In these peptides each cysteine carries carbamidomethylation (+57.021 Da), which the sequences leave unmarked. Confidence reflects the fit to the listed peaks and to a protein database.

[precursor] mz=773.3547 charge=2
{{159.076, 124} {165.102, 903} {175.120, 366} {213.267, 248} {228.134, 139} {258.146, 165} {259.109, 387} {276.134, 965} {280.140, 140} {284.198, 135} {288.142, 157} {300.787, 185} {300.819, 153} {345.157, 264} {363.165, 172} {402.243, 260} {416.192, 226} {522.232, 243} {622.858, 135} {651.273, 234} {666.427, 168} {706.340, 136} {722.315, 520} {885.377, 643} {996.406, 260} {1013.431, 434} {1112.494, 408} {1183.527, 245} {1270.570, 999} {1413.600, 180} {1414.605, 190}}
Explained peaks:
  159.076 int. SA
  228.134 int. VQ
  258.146 int. SAV
  259.109 b2-NH3
  276.134 b2
  345.157 b3-H2O
  363.165 b3
  416.192 b4-H2O
  522.232 y4
  651.273 y5
  722.315 y6
  885.377 y7
  996.406 y8-NH3
  1013.431 y8
  1112.494 y9
  1183.527 y10
  1270.570 y11
Peptide call: FQSAVQYAECQSK
How sure: high
PTMs: only the fixed ones | Chemical formula: C66H100N18O23S | Calculated mass: 1544.6929 Da | Mass error: +1.2 ppm | Backbone bonds with an ion: 8 of 12 | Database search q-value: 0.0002 | Taxon: Rattus norvegicus

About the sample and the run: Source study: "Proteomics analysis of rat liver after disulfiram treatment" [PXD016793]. Species: Rattus norvegicus. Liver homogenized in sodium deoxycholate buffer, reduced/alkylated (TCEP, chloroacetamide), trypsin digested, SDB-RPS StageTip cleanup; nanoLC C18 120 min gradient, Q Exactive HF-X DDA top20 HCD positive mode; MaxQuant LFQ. Experimental condition: strain: Sprague-Dawley; material: liver; treatment: disulfiram; dose: 100 mg/kg body weight; medium: standard diet; time: 12 weeks. The digesting enzyme was trypsin. Fragmented using HCD.